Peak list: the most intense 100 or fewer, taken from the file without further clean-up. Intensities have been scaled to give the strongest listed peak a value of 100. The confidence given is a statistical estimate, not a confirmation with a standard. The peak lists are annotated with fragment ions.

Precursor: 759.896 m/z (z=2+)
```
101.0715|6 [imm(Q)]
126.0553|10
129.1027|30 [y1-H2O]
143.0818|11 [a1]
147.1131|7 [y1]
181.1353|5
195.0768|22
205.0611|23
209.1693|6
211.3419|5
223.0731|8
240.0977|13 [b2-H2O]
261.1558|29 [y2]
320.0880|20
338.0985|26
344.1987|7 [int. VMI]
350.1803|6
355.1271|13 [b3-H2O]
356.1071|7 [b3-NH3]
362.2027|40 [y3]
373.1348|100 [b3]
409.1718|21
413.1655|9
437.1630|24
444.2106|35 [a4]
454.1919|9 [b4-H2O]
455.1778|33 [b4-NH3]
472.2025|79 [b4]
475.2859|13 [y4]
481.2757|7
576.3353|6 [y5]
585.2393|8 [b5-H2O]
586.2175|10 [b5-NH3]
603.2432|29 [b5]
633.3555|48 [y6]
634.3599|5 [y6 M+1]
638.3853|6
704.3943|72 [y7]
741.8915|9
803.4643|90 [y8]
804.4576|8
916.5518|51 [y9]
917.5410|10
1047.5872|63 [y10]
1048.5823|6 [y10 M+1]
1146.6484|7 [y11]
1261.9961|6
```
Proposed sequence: [Acetyl]-QSDVMIVAGTLTNK
Assignment confidence: 0.75
Competing matches: other, probability 0.25
Observed mass: 1517.777 Da

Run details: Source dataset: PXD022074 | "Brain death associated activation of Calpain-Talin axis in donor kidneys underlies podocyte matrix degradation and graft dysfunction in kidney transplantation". Sample organism: Homo sapiens. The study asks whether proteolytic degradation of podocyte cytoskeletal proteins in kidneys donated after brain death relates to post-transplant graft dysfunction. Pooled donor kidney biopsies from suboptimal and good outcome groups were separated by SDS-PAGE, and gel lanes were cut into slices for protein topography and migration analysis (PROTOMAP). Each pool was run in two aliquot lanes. The sample: run type: fraction series; material: kidney cortex biopsy, pooled; fraction: gel slice 21. Cleavage enzyme: trypsin. MS/MS acquired on Q Exactive HF.